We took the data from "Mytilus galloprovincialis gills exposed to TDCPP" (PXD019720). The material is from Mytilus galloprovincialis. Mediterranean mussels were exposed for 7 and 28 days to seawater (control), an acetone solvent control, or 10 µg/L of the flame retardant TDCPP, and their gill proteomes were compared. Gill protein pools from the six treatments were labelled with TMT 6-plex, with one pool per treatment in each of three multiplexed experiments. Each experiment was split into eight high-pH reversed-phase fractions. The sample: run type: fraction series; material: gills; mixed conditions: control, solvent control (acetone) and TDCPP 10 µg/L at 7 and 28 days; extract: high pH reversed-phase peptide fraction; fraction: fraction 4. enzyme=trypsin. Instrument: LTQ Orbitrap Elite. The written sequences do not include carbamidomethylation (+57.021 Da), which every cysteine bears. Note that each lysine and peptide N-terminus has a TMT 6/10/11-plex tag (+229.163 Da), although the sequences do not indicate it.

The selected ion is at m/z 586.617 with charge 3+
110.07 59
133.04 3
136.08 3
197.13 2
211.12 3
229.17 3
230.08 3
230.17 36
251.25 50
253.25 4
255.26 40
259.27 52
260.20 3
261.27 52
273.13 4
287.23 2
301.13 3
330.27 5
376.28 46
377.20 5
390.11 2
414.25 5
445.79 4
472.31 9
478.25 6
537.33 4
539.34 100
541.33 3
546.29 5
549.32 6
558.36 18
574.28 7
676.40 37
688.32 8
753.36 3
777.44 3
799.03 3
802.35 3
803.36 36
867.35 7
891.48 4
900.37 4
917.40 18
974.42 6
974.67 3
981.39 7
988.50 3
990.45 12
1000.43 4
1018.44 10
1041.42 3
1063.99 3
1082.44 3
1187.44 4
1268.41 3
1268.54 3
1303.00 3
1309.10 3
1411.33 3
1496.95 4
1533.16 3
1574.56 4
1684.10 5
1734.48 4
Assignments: 376.28 y1; 539.34 y2; 676.40 y3; 777.44 y4; 891.48 y5; 377.20 b1; 478.25 b2; 867.35 b5; 981.39 b6; 1082.44 b7; 988.50 y6-H2O; 414.25 b2-CH4SO; 574.28 b3-CH4SO; 688.32 b4-CH4SO; 803.36 b5-CH4SO; 917.40 b6-CH4SO; 1018.44 b7-CH4SO; 390.11 CND internal; 110.07 imm H; 133.04 imm C(cam); 136.08 imm Y; 230.17 intact tag
Top candidate: M[Oxidation]TCNDNTHYK, 99%
Modified residues: oxidation on M1
Elemental formula: C67[13C]8H118N18[15N]2O24S2
Theoretical neutral mass: 1756.8278 Da
Explained intensity: 53%
Order taken from the database: C3-D5